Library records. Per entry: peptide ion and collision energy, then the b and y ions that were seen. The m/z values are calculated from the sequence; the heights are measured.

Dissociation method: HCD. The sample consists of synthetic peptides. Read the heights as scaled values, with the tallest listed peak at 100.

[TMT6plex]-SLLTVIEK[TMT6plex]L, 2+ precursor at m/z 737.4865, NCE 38
- 317.202 100 [b1]
- 430.286 88 [b2]
- 489.360 46 [y2]
- 543.370 50 [b3]
- 618.402 34 [y3]
- 644.418 50 [b4]
- 671.939 19 [b8²⁺]
- 731.486 32 [y4]
- 743.486 36 [b5]
- 830.555 16 [y5]
- 856.570 20 [b6]
- 931.603 28 [y6]
- 985.613 15 [b7]
- 1044.687 14 [y7]
- 1157.771 6 [y8]

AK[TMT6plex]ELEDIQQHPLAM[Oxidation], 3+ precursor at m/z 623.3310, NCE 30
- 166.053 31 [y1]
- 237.090 24 [y2]
- 279.676 8 [b3²⁺]
- 336.218 9 [b4²⁺]
- 350.174 2 [y3]
- 400.739 6 [b5²⁺]
- 420.705 2 [y7²⁺]
- 429.302 42 [b2]
- 447.227 38 [y4]
- 458.253 28 [b6²⁺]
- 477.247 3 [y8²⁺]
- 514.795 9 [b7²⁺]
- 558.345 100 [b3]
- 578.824 4 [b8²⁺]
- 642.854 3 [b9²⁺]
- 671.429 25 [b4]
- 711.383 16 [b10²⁺]
- 712.345 15 [y6]
- 759.909 5 [b11²⁺]
- 800.472 19 [b5]
- 816.451 16 [b12²⁺]
- 840.403 27 [y7]
- 851.970 16 [b13²⁺]
- 915.498 53 [b6]
- 953.487 13 [y8]
- 1028.583 10 [b7]
- 1068.514 25 [y9]
- 1156.641 4 [b8]
- 1197.557 17 [y10]
- 1284.700 6 [b9]

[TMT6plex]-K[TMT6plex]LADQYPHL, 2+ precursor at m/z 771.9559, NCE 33
- 269.161 35 [y2]
- 366.214 96 [y3]
- 443.792 33 [b4²⁺]
- 507.821 44 [b5²⁺]
- 529.277 6 [y4]
- 587.428 10 [b1]
- 589.353 100 [b6²⁺]
- 637.879 34 [b7²⁺]
- 657.336 9 [y5]
- 700.512 6 [b2]
- 706.409 57 [b8²⁺]
- 843.400 2 [y7]
- 886.576 67 [b4]
- 956.484 4 [y8]
- 1014.635 43 [b5]
- 1177.698 68 [b6]

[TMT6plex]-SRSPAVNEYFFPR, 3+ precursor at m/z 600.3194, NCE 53
- 175.119 100 [y1]
- 210.124 8 [y3²⁺]
- 237.155 72 [b2²⁺]
- 272.172 75 [y2]
- 280.671 14 [b3²⁺]
- 317.202 30 [b1]
- 329.198 5 [b4²⁺]
- 364.716 34 [b5²⁺]
- 414.250 23 [b6²⁺]
- 419.240 20 [y3]
- 471.272 81 [b7²⁺]
- 473.303 16 [b2]
- 535.793 31 [b8²⁺]
- 560.335 5 [b3]
- 566.309 23 [y4]
- 617.325 3 [b9²⁺]
- 657.388 5 [b4]
- 728.425 12 [b5]
- 729.372 14 [y5]
- 827.494 5 [b6]
- 858.414 3 [y6]
- 941.537 9 [b7]
- 972.457 6 [y7]
- 1070.579 5 [b8]

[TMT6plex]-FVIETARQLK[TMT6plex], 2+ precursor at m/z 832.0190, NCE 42
- 376.276 46 [y1]
- 377.239 100 [b1]
- 476.307 72 [b2]
- 489.360 21 [y2]
- 523.813 7 [b7²⁺]
- 589.391 31 [b3]
- 617.418 17 [y3]
- 718.434 27 [b4]
- 819.481 14 [b5]
- 844.557 8 [y5]
- 890.518 10 [b6]
- 945.604 10 [y6]
- 1046.620 6 [b7]
- 1074.647 9 [y7]
- 1286.799 14 [y9]
- 1287.762 7 [b9]

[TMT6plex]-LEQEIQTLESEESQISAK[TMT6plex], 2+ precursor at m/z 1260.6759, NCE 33
- 343.254 29 [b1]
- 376.276 66 [y1]
- 447.313 39 [y2]
- 472.297 46 [b2]
- 534.345 100 [y3]
- 600.355 25 [b3]
- 647.429 37 [y4]
- 729.398 88 [b4]
- 775.488 16 [y5]
- 842.482 67 [b5]
- 862.520 35 [y6]
- 970.541 53 [b6]
- 991.562 26 [y7]
- 1071.588 29 [b7]
- 1120.605 11 [y8]
- 1184.672 28 [b8]
- 1207.637 43 [y9]
- 1313.715 40 [b9]
- 1336.679 31 [y10]
- 1400.747 8 [b10]
- 1449.763 19 [y11]
- 1529.790 11 [b11]
- 1550.811 21 [y12]
- 1658.832 8 [b12]
- 1678.870 13 [y13]
- 1791.954 8 [y14]
- 1873.923 6 [b14]

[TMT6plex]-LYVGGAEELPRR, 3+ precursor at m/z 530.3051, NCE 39
- 175.119 94 [y1]
- 214.640 35 [y3²⁺]
- 271.182 86 [y4²⁺]
- 331.220 3 [y2]
- 335.703 48 [y5²⁺]
- 343.254 60 [b1]
- 400.225 7 [y6²⁺]
- 428.273 47 [y3]
- 435.743 8 [y7²⁺]
- 464.254 8 [y8²⁺]
- 492.765 18 [y9²⁺]
- 506.318 100 [b2]
- 541.357 14 [y4]
- 542.299 21 [y10²⁺]
- 605.386 32 [b3]
- 623.831 44 [y11²⁺]
- 662.407 24 [b4]
- 670.399 10 [y5]
- 707.898 11 [b11²⁺]
- 719.429 64 [b5]
- 790.466 36 [b6]
- 799.442 4 [y6]
- 870.479 2 [y7]
- 919.509 21 [b7]
- 927.501 6 [y8]
- 984.522 12 [y9]
- 1048.551 16 [b8]
- 1083.591 4 [y10]
- 1161.635 2 [b9]
- 1246.654 1 [y11]